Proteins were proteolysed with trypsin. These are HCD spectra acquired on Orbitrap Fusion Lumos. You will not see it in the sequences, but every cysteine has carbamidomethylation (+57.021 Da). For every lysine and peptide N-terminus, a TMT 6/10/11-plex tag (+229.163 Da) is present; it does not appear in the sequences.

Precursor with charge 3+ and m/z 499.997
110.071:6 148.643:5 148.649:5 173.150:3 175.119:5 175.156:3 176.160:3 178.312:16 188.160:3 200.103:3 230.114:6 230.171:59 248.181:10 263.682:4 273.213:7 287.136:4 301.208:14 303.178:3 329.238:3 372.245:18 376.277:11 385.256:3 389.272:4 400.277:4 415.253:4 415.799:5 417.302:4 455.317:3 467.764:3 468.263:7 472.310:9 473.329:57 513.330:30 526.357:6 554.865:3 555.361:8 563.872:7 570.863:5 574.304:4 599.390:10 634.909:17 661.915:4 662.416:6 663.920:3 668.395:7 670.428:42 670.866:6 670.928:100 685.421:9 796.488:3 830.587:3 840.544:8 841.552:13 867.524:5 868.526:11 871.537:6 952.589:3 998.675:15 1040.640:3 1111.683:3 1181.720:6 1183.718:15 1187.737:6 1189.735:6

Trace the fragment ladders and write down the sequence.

The 3+ precursor ion, m/z 499.997, has neutral mass 1496.969 Da.

y series, C-terminal end first, starting from the mass of water plus a proton (19.018):
y1 376.277: +357.259 = K(+229.16)
y2 473.329: +97.052 = P
y3 830.587: +357.258 = K(+229.16)
y5 998.675: +168.088 = maybe A + P; order not shown
The gap from the last y ion to the whole peptide (MH+) is 499.30, which corresponds to maybe N + R, after taking off the terminal +229.16; order not shown

b ions, from the N-terminus, starting at a proton (1.007):
b1 301.208: +300.201 = A with the terminal +229.16
b2 372.245: +71.037 = A
b(n) 668.395: +296.150 = a gap (residues unknown)
Last b ion to whole peptide (MH+, less water): 811.57 = a gap (residues unknown)

Given the precursor mass, the b ion at 372.245 and the y ion at 998.675 break bonds that are 128.06 apart: Q

These singly charged ions give only part of the sequence: AAQ{168.088}KPK.

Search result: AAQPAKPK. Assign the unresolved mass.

- PA: calculated 168.090, observed 168.088
Total: 1496.965 Da calculated, 1496.969 Da from the precursor.

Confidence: almost certain
Peaks accounted for:
m/z 230.171: intact tag
m/z 273.213: a1
m/z 301.208: b1
m/z 372.245: b2
m/z 376.277: y1
m/z 415.799: y3(2+)
m/z 455.317: y2-18
m/z 472.310: a3
m/z 473.329: y2
m/z 513.330: b6(2+)
m/z 526.357: int. PAK
m/z 555.361: y6-17(2+)
m/z 563.872: y6(2+)
m/z 599.390: y7(2+)
m/z 668.395: b5
m/z 830.587: y3
m/z 998.675: y5